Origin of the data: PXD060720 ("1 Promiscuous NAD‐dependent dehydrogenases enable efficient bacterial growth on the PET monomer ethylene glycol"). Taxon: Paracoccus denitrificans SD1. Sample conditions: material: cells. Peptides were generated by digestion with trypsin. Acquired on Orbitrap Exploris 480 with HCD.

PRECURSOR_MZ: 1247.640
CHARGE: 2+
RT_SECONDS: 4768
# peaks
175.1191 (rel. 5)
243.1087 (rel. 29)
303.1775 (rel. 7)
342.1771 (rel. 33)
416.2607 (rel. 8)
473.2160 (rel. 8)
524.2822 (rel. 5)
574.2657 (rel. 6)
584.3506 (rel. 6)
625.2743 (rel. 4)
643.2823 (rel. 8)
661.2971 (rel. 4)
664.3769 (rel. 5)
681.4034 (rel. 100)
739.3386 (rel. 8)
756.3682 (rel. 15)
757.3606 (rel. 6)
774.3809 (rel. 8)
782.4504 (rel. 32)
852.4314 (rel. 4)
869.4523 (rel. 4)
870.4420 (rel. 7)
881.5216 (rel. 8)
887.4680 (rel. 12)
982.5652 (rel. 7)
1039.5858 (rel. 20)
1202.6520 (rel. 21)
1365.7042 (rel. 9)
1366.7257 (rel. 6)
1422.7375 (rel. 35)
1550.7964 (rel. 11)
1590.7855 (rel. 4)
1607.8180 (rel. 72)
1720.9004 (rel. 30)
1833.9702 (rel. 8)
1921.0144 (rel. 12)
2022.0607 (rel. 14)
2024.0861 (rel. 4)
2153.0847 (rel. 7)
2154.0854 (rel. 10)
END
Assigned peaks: {"y1 +R": 175.12, "y2 +Q": 303.18, "y3 +I": 416.26, "y5 +PA": 584.35, "y6 +P": 681.40, "y7 +T": 782.45, "y8 +V": 881.52, "y9 +T": 982.57, "y10 +G": 1039.59, "y11 +Y": 1202.65, "y12 +Y": 1365.70, "y13 +G": 1422.74, "y14 +Q": 1550.80, "y15 +G": 1607.82, "y16 +I": 1720.90, "y17 +L": 1833.97, "y18 +S": 1921.01, "y19 +T": 2022.06, "b2 +NQ": 243.11, "b3 +V": 342.18, "b4 +M": 473.22, "b5 +T": 574.27, "b6 +S": 661.30, "b7 +L": 774.38, "b8 +I": 887.47, "y6-NH3": 664.38, "y15-NH3": 1590.79, "b6-H2O": 643.28, "b7-H2O": 756.37, "b7-NH3": 757.36, "b8-H2O": 869.45, "b8-NH3": 870.44}
Assignment: NQVMTSLIGQGYYGTVTPPAIQR [confident, 99%]
Mods: none; Formula: C110H176N30O34S; Share of listed intensity explained: 92%; Bond coverage: 20 of 22; Protein: Glycine dehydrogenase (decarboxylating) (gcvP, A1B4J2); Species: Paracoccus denitrificans; Order taken from the database: N1-Q2, P19-A20